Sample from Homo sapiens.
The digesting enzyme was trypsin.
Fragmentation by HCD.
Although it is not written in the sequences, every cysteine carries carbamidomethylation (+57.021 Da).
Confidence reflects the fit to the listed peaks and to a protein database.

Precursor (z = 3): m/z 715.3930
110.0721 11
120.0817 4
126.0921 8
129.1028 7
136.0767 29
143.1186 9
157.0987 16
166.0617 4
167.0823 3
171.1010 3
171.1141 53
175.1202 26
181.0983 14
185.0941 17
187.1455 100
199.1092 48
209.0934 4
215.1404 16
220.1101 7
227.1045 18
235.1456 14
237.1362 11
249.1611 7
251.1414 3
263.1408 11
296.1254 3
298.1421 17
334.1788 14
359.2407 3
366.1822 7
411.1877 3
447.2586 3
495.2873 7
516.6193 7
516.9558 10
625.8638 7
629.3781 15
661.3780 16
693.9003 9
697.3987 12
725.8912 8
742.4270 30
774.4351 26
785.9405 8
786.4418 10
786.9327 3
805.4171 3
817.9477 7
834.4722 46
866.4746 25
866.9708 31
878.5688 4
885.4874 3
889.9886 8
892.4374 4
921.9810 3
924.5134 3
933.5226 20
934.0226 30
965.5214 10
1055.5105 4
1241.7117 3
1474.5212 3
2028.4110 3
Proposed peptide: TLPTPSPEAYQAM[Oxidation]LLRIAR [secure]
Modified residues: oxidation on M13 | Calculated mass: 2143.1460 Da | Precursor mass error: +5.2 ppm | Share of listed intensity explained: 57% | Residues whose order the peaks leave open: T1-L2, P3-T4, Y10-R16, I17-A18
Annotation:
110.0721 11 unassigned
120.0817 4 unassigned
126.0921 8 unassigned
129.1028 7 unassigned
136.0767 29 Imm-Y
143.1186 9 unassigned
157.0987 16 unassigned
166.0617 4 unassigned
167.0823 3 unassigned
171.1010 3 unassigned
171.1141 53 unassigned
175.1202 26 y1
181.0983 14 unassigned
185.0941 17 unassigned
187.1455 100 a2
199.1092 48 unassigned
209.0934 4 unassigned
215.1404 16 b2
220.1101 7 unassigned
227.1045 18 unassigned
235.1456 14 unassigned
237.1362 11 unassigned
249.1611 7 unassigned
251.1414 3 unassigned
263.1408 11 unassigned
296.1254 3 unassigned
298.1421 17 int PEA
334.1788 14 unassigned
359.2407 3 y3
366.1822 7 unassigned
411.1877 3 int PSPE
447.2586 3 unassigned
495.2873 7 unassigned
516.6193 7 unassigned
516.9558 10 unassigned
625.8638 7 y10^2
629.3781 15 y11-64^2
661.3780 16 y11^2
693.9003 9 y12-64^2
697.3987 12 unassigned
725.8912 8 y12^2
742.4270 30 y13-64^2
774.4351 26 y13^2
785.9405 8 y14-64^2
786.4418 10 y14-64^2 isotope
786.9327 3 unassigned
805.4171 3 b8-18
817.9477 7 y14^2
834.4722 46 y15-64^2
866.4746 25 y15^2
866.9708 31 y15^2 isotope
878.5688 4 unassigned
885.4874 3 unassigned
889.9886 8 unassigned
892.4374 4 unassigned
921.9810 3 unassigned
924.5134 3 unassigned
933.5226 20 y17-64^2
934.0226 30 y17-64^2 isotope
965.5214 10 y17^2
1055.5105 4 unassigned
1241.7117 3 unassigned
1474.5212 3 unassigned
2028.4110 3 unassigned